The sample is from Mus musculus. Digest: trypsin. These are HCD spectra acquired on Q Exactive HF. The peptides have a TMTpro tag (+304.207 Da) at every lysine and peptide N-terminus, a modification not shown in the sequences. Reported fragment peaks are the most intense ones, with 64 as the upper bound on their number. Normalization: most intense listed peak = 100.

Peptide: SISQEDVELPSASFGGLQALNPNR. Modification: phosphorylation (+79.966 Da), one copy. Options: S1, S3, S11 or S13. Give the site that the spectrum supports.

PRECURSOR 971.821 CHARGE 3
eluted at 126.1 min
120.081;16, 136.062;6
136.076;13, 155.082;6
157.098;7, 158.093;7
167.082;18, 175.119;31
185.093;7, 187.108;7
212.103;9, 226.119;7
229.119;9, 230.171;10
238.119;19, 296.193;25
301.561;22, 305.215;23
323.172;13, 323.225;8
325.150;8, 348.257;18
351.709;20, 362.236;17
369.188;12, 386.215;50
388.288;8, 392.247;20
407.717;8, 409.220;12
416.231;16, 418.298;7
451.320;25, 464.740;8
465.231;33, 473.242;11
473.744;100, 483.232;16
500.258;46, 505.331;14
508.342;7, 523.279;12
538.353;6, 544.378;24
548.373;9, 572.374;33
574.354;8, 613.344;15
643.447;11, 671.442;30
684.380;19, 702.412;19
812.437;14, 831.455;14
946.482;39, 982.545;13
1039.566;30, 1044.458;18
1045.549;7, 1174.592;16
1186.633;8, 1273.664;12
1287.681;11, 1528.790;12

With the modification at S3, the peptide reads SIS[Phospho]QEDVELPSASFGGLQALNPNR. What is seen for b1+ at 392.247 and b2+ at 505.331 fits S3 and does not fit S1. On the basis of b6+ at 1044.458 and y15+ at 1528.790, the site that fits is S3, not S11. When tested against b6+ at 1044.458, y12+ at 1273.664 and y15+ at 1528.790, the placement at S3 holds and the placement at S13 does not.

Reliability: secure, 99%
Ion assignments: y1+ 175.12, y3+ 386.22, y4+ 500.26, y5+ 613.34, y6+ 684.38, y7+ 812.44, y9+ 982.55, y10+ 1039.57, y11+ 1186.63, y12+ 1273.66, y15+ 1528.79, b1+ 392.25, b2+ 505.33, b6+ 1044.46, y1-NH3+ 158.09, y3-NH3+ 369.19, y4-NH3+ 483.23, b3-H3PO4+ 574.35, b4-H3PO4+ 702.41, b5-H3PO4+ 831.46, b6-H3PO4+ 946.48, b7-H3PO4+ 1045.55, b8-H3PO4+ 1174.59, b9-H3PO4+ 1287.68, PS-CO internal 157.10, PS-H2O internal 167.08, PS internal 185.09, NP internal 212.10, VE internal 229.12, immonium F 120.08, whole tag 305.22